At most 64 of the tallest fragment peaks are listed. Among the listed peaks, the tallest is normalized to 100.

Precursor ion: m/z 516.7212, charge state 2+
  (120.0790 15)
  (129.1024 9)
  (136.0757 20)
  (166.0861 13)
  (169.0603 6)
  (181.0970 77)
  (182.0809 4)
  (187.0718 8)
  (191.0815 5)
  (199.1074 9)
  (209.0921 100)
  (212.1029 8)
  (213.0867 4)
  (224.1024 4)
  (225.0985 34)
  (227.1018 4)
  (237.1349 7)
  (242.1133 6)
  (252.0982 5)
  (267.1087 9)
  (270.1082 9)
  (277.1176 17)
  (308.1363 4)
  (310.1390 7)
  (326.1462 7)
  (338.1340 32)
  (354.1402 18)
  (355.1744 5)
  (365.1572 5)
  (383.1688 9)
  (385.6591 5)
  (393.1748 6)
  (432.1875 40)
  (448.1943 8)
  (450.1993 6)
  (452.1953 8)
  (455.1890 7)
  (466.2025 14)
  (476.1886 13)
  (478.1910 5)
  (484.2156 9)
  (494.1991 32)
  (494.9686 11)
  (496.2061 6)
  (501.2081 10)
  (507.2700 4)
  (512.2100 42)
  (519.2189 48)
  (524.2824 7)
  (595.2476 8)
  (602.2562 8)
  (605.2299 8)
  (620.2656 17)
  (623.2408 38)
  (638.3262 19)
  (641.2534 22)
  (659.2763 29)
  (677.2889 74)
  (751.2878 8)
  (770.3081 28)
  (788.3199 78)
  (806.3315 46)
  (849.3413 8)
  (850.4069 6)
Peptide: EPEGTSHEF, probability 99%
Molecular formula: C44H61N11O18
Monoisotopic mass: 1031.4196 Da
Precursor mass error: +8.0 ppm
Cleavages seen: 7 of 8
Protein: Metal-response element-binding transcription factor 2 (MTF2, Q9Y483)
Residues: 364-372
Taxon: Homo sapiens
Order taken from the database: H7-E8
Labelled peaks:
mz,ion
209.0921,b2-H2O
788.3199,y7-H2O
677.2889,y6
519.2189,y4
806.3315,y7
432.1875,y3
225.0985,int SH
338.1340,b3-H2O
659.2763,y6-H2O
354.1402,int SHE
277.1176,y2-H2O
620.2656,y5
120.0790,imm. F
166.0861,y1
501.2081,y4-H2O
267.1087,int HE
199.1074,a2
383.1688,int GTSH
452.1953,y8++
849.3413,b8-H2O
602.2562,y5-H2O
187.0718,int EG
326.1462,int TSH
455.1890,int TSHE
496.2061,b5-H2O
169.0603,int EG-H2O
227.1018,b2
308.1363,int TSH-H2O

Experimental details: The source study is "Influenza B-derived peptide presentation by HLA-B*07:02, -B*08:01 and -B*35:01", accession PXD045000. Species sampled: Homo sapiens. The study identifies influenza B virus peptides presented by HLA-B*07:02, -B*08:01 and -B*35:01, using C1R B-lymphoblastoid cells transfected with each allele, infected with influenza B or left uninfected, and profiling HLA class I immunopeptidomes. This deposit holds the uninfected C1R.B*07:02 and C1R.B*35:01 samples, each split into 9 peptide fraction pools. Recorded for this sample: strain: C1R.B*35:01; material: B-lymphoblastoid cells; genotype: transfected with HLA-B*35:01; treatment: uninfected; extract: HLA class I peptides immunopurified with W6/32 antibody; fraction: pool 8. Protease: none. Data were collected on Q Exactive.